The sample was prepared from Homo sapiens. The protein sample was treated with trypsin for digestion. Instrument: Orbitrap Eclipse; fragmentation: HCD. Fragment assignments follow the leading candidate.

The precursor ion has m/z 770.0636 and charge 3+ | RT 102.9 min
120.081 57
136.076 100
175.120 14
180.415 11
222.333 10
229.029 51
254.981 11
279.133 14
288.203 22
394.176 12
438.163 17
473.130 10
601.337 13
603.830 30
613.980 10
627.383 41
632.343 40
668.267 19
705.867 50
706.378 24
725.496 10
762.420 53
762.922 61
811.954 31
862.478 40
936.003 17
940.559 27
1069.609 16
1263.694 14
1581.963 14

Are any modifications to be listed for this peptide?
Yes; cyclisation to pyroglutamate on the N-terminus.

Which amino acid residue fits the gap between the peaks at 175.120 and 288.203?
Gap: 113.083 | Match: leucine or isoleucine (L/I) | Residue mass: 113.084

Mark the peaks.
175.120 -> y1 +R; 288.203 -> y2 +L; 627.383 -> y5 +PLE; 940.559 -> y8 +GQK; 1069.609 -> y9 +E; 603.830 -> y10^2+ +H; 1263.694 -> y11 +G; 632.343 -> y11^2+; 705.867 -> y12^2+ +F; 762.420 -> y13^2+ +L; 811.954 -> y14^2+ +V; 862.478 -> y15^2+ +T; 936.003 -> y16^2+ +F; 438.163 -> b3 +[-17.0265]-QYY; 668.267 -> b5-H2O; 120.081 -> Imm-F; 136.076 -> Imm-Y; 762.922 -> y13^2+ M+1

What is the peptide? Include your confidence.
[-17.0265]-QYYFTVLFGHEGQKPLELR
Match probability: 99%
Other candidates: none

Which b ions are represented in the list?
b3.

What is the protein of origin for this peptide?
Ras-specific guanine nucleotide-releasing factor 2 (RASGRF2, O14827), residues 96 to 114.

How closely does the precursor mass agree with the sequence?
With a calculated m/z of 770.0635, the error comes to +0.1 ppm.